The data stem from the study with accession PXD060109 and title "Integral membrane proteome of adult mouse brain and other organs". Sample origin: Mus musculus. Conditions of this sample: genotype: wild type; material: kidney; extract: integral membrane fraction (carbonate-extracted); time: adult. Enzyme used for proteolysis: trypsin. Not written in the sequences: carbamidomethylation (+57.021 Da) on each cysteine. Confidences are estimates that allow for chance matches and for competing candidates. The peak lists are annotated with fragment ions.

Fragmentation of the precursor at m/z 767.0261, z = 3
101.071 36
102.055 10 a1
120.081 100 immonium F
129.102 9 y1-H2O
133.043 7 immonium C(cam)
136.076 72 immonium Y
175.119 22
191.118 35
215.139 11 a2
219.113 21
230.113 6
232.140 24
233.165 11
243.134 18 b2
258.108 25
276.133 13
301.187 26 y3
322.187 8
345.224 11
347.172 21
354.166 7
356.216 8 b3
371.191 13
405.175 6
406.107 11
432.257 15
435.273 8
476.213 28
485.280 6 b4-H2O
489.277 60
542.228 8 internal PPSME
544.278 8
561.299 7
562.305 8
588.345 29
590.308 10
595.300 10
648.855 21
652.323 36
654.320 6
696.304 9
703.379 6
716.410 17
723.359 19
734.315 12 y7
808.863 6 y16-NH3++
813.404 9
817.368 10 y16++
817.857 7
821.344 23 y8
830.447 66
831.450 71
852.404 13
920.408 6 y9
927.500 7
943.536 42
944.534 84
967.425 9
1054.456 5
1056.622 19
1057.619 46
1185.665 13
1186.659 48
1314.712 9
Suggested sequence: ELLFYPPSMEATVSGESCPGK (90%)
PTMs: only the fixed ones | Elemental formula: C101H155N23O34S2 | Mass error: +0.7 ppm | Intensity explained: 25% | Bonds covered: 7 of 20 | Protein: BOS complex subunit NOMO1 (Nomo1, Q6GQT9) | Protein's organism: Mus musculus | Neutral mass: 2298.056 Da | Order taken from the database: E1-L2, F4-Y5, P6-T12, G15-C18, P19-K21
Likely also present: AFQELLNQVGSLGR, 2+, precursor 766.42. Ions: 175.119 is y1; 219.113 is b2; 232.140 is y2; 345.224 is y3; 347.172 is b3; 432.257 is y4; 476.213 is b4; 489.277 is y5; 588.345 is y6; 830.447 is y8; 943.536 is y9; 1056.622 is y10; 1185.665 is y11